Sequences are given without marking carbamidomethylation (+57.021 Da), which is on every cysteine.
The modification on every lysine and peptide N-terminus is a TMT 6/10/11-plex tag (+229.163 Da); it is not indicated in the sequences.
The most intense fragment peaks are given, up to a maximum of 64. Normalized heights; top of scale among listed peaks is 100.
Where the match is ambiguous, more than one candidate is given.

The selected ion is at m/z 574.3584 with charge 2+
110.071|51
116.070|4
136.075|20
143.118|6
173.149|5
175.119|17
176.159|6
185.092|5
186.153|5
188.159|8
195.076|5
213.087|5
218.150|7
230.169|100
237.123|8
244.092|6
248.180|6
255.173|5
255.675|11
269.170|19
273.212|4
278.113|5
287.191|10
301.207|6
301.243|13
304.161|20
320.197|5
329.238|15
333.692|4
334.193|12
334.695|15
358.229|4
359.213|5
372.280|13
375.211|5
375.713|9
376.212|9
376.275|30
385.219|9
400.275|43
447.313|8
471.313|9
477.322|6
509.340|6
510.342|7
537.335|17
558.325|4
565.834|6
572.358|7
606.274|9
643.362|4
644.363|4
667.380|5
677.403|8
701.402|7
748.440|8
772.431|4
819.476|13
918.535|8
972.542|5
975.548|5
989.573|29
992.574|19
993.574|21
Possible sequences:
1) VAATEAK (very high)
Modified residues: only the fixed ones | Formula: C45[13C]8H92N10[15N]2O15 | Calculated monoisotopic mass: 1146.7014 Da | Error: +0.7 ppm | Explained intensity: 36% | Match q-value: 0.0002 | Organism: Drosophila melanogaster | Neutral mass: 1146.702 Da | Order taken from the database: none
Fragment matches:
376.275: y1
447.313: y2
677.403: y4
748.440: y5
819.476: y6
329.238: b1
400.275: b2
471.313: b3
572.358: b4
701.402: b5
301.243: a1
372.280: a2
230.169: intact tag

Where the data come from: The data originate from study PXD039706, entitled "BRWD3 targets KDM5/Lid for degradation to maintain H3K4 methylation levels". Sampled organism(s): Drosophila melanogaster. The sample: material: embryos; time: 18-24 h after egg laying; extract: anti-HA immunoprecipitation; mixed conditions: BRWD3-HA IP and Oregon-R control IP, 3 replicates each. Cleavage enzyme: trypsin. Fragmentation: HCD; instrument: Orbitrap Fusion.